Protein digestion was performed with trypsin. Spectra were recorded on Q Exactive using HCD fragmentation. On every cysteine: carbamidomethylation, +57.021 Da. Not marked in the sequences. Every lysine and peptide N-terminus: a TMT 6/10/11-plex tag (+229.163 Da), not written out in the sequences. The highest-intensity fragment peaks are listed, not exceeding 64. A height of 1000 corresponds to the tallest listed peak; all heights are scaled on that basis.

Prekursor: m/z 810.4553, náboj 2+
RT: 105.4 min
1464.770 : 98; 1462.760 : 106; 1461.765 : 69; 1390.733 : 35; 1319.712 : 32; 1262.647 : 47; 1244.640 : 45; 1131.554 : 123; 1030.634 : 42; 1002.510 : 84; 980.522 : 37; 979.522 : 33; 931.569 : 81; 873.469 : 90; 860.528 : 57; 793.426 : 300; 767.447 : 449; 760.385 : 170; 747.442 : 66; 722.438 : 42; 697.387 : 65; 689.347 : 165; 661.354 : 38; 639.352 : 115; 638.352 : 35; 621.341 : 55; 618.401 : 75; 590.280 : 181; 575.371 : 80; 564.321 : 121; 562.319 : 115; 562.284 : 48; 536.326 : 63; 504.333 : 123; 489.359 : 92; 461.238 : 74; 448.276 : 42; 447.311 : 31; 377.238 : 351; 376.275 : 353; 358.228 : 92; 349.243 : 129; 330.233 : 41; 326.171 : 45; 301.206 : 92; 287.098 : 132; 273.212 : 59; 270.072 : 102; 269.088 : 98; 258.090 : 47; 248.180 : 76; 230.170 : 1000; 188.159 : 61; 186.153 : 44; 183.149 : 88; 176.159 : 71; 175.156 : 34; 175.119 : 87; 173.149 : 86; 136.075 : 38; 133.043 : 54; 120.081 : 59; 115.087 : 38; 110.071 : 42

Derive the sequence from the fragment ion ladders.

For precursor m/z 810.4553 and charge 2+: neutral mass 1618.896 Da.

From a start of water plus a proton (19.018), the y ions read from the C-terminal end:
y1 376.275: +357.257 = K(+229.16)
y2 489.359: +113.084 = L/I
y3 618.401: +129.042 = E
y4 747.442: +129.041 = E
y5 860.528: +113.086 = L/I
y6 931.569: +71.041 = A
y7 1030.634: +99.065 = V
y9 1319.712: +289.078 = maybe C(+57.02) + E; order not shown
Remainder from the last y ion to MH+: 300.19 = A with the terminal +229.16

b ladder from the N-terminus, baseline proton = 1.007:
b1 301.206: +300.199 = A with the terminal +229.16
b2 461.238: +160.032 = C(+57.02)
b3 590.280: +129.042 = E
b4 689.347: +99.067 = V
b5 760.385: +71.038 = A
b6 873.469: +113.084 = L/I
b7 1002.510: +129.041 = E
b8 1131.554: +129.044 = E
b9 1244.640: +113.086 = L/I
Final b -> MH+ less water: 357.25 = K(+229.16)

The match is the peptide ACEVALEEIK. Its calculated mass is 1618.901 Da. These steps cannot tell L from I.

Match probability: 99%
Peak identities: 376.275 = y1+; 489.359 = y2+; 618.401 = y3+; 747.442 = y4+; 860.528 = y5+; 931.569 = y6+; 1030.634 = y7+; 1319.712 = y9+; 301.206 = b1+; 461.238 = b2+; 590.280 = b3+; 689.347 = b4+; 760.385 = b5+; 873.469 = b6+; 1002.510 = b7+; 1131.554 = b8+; 1244.640 = b9+; 273.212 = a1+; 562.284 = a3+; 661.354 = a4+; 133.043 = C(cam) immonium; 230.170 = tag ion